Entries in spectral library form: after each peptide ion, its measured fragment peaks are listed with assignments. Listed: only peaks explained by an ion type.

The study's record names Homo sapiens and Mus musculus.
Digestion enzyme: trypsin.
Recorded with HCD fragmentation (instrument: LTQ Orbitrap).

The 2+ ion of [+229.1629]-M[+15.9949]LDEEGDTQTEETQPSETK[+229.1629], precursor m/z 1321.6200
230.1128, 4 <internal-TQ>
230.1695, 63 <tag ion>
231.0970, 3 <internal-TE>
376.2753, 25 <y1>
377.2052, 8 <b1>
426.2906, 7 <b2-CH4SO>
477.3226, 28 <y2>
541.3176, 60 <b3-CH4SO>
588.3546, 5 <y3-H2O>
605.3152, 5 <b3>
606.3651, 11 <y3>
670.3593, 18 <b4-CH4SO>
693.3957, 7 <y4>
734.3576, 4 <b4>
772.4370, 7 <y5-H2O>
790.4487, 100 <y5>
799.4012, 19 <b5-CH4SO>
856.4229, 7 <b6-CH4SO>
863.3995, 3 <b5>
900.4950, 6 <y6-H2O>
901.4800, 14 <y6-NH3>
918.5056, 7 <y6>
971.4492, 47 <b7-CH4SO>
1019.5535, 12 <y7>
1035.4460, 5 <b7>
1072.4973, 7 <b8-CH4SO>
1130.5852, 3 <y8-H2O>
1148.5973, 8 <y8>
1200.5541, 9 <b9-CH4SO>
1277.6393, 5 <y9>
1289.6210, 7 <precursor-CH4SO++>
1301.5974, 4 <b10-CH4SO>
1378.6831, 6 <y10>
1430.6442, 6 <b11-CH4SO>
1559.6844, 8 <b12-CH4SO>
1607.7954, 4 <y12>
1788.7889, 4 <b14-CH4SO>
How sure: 0.99

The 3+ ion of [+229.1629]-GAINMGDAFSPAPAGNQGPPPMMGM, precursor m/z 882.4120
120.0806, 53 <imm F>
141.1019, 8 <internal-PA-CO>
150.0581, 8 <y1>
155.0811, 8 <internal-GP>
167.1174, 5 <internal-PP-CO>
169.0967, 14 <internal-PA>
185.0918, 8 <internal-SP>
189.0687, 6 <y2-H2O>
195.1123, 6 <internal-PP>
201.1050, 8 <internal-PM-CO>
207.0791, 9 <y2>
226.1180, 7 <internal-PAG>
229.1001, 11 <internal-PM>
230.1696, 46 <tag ion>
235.1072, 6 <internal-FS>
287.1910, 7 <b1>
304.0956, 10 <internal-MGD>
326.1527, 7 <internal-PPM>
330.2335, 9 <a2>
338.1195, 6 <y3>
340.1609, 11 <internal-PAGN>
358.2284, 24 <b2>
423.2055, 7 <internal-PPPM>
443.3173, 9 <a3>
468.2193, 5 <internal-PAGNQ>
471.3122, 32 <b3>
525.2402, 7 <internal-PAGNQG>
557.3599, 5 <a4>
566.2121, 8 <y5>
585.3550, 84 <b4>
663.2648, 32 <y6>
688.3991, 7 <a5>
716.3953, 17 <b5>
760.3169, 17 <y7>
773.4161, 11 <b6>
888.4430, 100 <b7>
931.4853, 7 <a8>
959.4800, 51 <b8>
1078.5538, 10 <a9>
1106.5487, 16 <b9>
1175.5698, 12 <b10-H2O>
1193.5818, 11 <b10>
How sure: 0.99

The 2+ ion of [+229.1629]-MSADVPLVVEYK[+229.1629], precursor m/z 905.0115
183.1486, 8 <internal-PL-CO>
211.1434, 13 <internal-PL>
230.1696, 73 <tag ion>
274.1026, 3 <internal-SAD>
310.2116, 11 <internal-VPL>
333.2149, 8 <a1>
361.2099, 10 <b1>
376.2750, 21 <y1>
409.2796, 3 <internal-VPLV>
448.2418, 10 <b2>
491.2842, 3 <a3>
519.2781, 6 <b3>
538.3220, 3 <internal-PLVVE>
539.3377, 17 <y2>
634.3051, 100 <b4>
668.3796, 13 <y3>
705.3781, 5 <a5>
733.3726, 26 <b5>
767.4478, 11 <y4>
830.4258, 7 <b6>
866.5153, 5 <y5>
915.5136, 3 <a7>
943.5091, 12 <b7>
979.5990, 2 <y6>
1042.5742, 7 <b8>
1076.6514, 18 <y7>
1175.7233, 3 <y8>
How sure: 0.99

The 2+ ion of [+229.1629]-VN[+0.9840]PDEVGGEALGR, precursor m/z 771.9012
112.0866, 5 <imm R-NH3>
158.0920, 14 <y1-NH3>
175.1184, 37 <y1>
185.0915, 5 <internal-N[+0.9840]P-CO>
187.0706, 4 <internal-GE>
213.0863, 7 <internal-N[+0.9840]P>
215.1131, 7 <y2-NH3>
230.1696, 100 <tag ion>
232.1395, 8 <y2>
244.0923, 6 <internal-GGE>
301.2430, 22 <a1>
315.1287, 6 <internal-GGEA>
328.1971, 5 <y3-NH3>
329.2379, 23 <b1>
342.1287, 10 <internal-PDE>
416.2607, 17 <y4>
444.2648, 58 <b2>
656.3433, 15 <b4>
659.3443, 9 <y7>
758.4124, 16 <y8>
785.3857, 22 <b5>
869.4431, 5 <y9-H2O>
884.4519, 6 <b6>
887.4543, 37 <y9>
941.4738, 4 <b7>
998.4954, 5 <b8>
1099.5330, 99 <y11>
1127.5396, 9 <b9>
1214.5582, 5 <y12>
How sure: 0.99

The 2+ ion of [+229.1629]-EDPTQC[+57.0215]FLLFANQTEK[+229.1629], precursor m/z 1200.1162
120.0805, 5 <imm F>
230.1697, 72 <tag ion>
261.1589, 3 <internal-FL>
280.1107, 3 <internal-C[+57.0215]F-CO>
308.1057, 4 <internal-C[+57.0215]F>
309.1552, 4 <internal-PTQ-H2O>
327.1656, 5 <internal-PTQ>
331.2172, 17 <a1>
359.2122, 22 <b1>
376.2751, 30 <y1>
421.1893, 6 <internal-C[+57.0215]FL>
456.2281, 3 <b2-H2O>
474.2386, 100 <b2>
487.1958, 4 <internal-PTQC[+57.0215]>
505.3170, 11 <y2>
571.2904, 4 <b3>
606.3645, 12 <y3>
634.2638, 3 <internal-PTQC[+57.0215]F>
644.3436, 5 <a4>
654.3275, 2 <b4-H2O>
672.3379, 7 <b4>
717.3981, 4 <y4-NH3>
734.4229, 5 <y4>
747.3475, 3 <internal-PTQC[+57.0215]FL>
772.4001, 6 <a5>
800.3961, 11 <b5>
848.4642, 12 <y5>
919.5014, 14 <y6>
932.4307, 9 <a6>
960.4253, 14 <b6>
1066.5692, 10 <y7>
1079.4983, 9 <a7>
1107.4934, 16 <b7>
1179.6512, 6 <y8>
1192.5828, 4 <a8>
1193.5847, 4 <a8 isotope>
1220.5764, 12 <b8>
1221.5795, 12 <b8 isotope>
1292.7327, 2 <y9>
1293.7375, 3 <y9 isotope>
1333.6588, 6 <b9>
1334.6616, 8 <b9 isotope>
1480.7296, 3 <b10>
1481.7285, 4 <b10 isotope>
How sure: 0.99